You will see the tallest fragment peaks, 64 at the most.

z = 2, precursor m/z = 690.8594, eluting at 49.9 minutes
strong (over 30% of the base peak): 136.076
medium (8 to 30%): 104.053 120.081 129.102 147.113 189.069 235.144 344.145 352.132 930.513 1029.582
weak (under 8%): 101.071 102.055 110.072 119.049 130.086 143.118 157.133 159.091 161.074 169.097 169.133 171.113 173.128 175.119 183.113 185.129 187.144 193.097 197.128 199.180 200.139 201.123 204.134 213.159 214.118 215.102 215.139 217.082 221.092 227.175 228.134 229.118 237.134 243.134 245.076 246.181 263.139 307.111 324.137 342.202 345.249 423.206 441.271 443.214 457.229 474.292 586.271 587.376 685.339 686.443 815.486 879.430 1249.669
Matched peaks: 102.055 Imm-E, 104.053 Imm-M, 129.102 y1-18, 130.086 y1-17, 136.076 Imm-Y, 147.113 y1, 161.074 a2, 189.069 b2, 193.097 internal GY-28, 201.123 internal EV-28, 213.159 internal VL, 215.102 internal VD, 215.139 internal LE-28, 217.082 internal DE-28, 221.092 internal GY, 229.118 internal EV, 235.144 internal YV-28, 243.134 internal LE, 245.076 internal DE, 246.181 y2, 263.139 internal YV, 324.137 a3, 342.202 internal EVL, 344.145 internal VDE, 345.249 y3, 352.132 b3, 441.271 internal VLEV, 443.214 internal VDEV, 457.229 internal DEVL, 474.292 y4, 587.376 y5, 686.443 y6, 815.486 y7, 930.513 y8, 1029.582 y9, 1249.669 y11
Likeliest peptide: MGYVDEVLEVVK
ID confidence: confident
PTMs: none | Elemental formula: C62H101N13O20S | Calculated mass: 1379.7007 Da | Share of listed intensity explained: 78% | Backbone bonds with an ion: 11 of 11 | Organism: Roseburia intestinalis | Precursor neutral mass: 1379.704 Da | Residues the ladder does not order: none

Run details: This one is from Roseburia intestinalis L1-82. Protein digestion was performed with trypsin. Mass spectrometer: Q Exactive. Fragmentation method: HCD.